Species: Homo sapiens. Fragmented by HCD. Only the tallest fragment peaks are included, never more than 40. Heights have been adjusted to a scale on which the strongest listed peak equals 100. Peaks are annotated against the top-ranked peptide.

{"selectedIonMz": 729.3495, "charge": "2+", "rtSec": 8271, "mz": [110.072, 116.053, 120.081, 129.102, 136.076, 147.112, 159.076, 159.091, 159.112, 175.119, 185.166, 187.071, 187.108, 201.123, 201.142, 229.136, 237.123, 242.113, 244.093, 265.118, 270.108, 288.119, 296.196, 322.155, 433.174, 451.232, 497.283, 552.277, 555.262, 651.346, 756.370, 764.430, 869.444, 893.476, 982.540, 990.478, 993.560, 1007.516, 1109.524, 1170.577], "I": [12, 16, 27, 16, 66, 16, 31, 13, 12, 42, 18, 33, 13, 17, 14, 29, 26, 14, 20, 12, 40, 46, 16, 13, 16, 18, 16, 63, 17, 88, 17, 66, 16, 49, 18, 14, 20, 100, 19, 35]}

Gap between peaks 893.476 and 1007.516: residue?
The residue matching the gap of 114.040 is asparagine (N), residue mass 114.043.

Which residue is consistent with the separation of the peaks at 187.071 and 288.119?
The separation is 101.048, consistent with threonine (T) at residue mass 101.048.

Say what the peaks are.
{"y1+": 175.119, "y3+": 451.232, "y4+": 552.277, "y5+": 651.346, "y6+": 764.430, "y7+": 893.476, "y8+": 1007.516, "y9+": 1170.577, "b2+": 187.071, "b3+": 288.119, "b3-H2O+": 270.108, "b4-H2O+": 433.174, "a2+": 159.076, "internal-VT": 201.123, "internal-TY-CO": 237.123, "internal-NE": 244.093, "internal-TY": 265.118, "imm(F)": 120.081, "imm(Y)": 136.076}

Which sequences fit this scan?
DATYNEIVTFER
Assignment confidence: near certain, 99%

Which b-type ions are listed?
b2 and b3.

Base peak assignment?
m/z 1007.516 is y8+: the last 8 residues (NEIVTFER), charge 1+.

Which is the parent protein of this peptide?
RNA-binding protein FXR1 (FXR1, P51114), residues 100 to 111.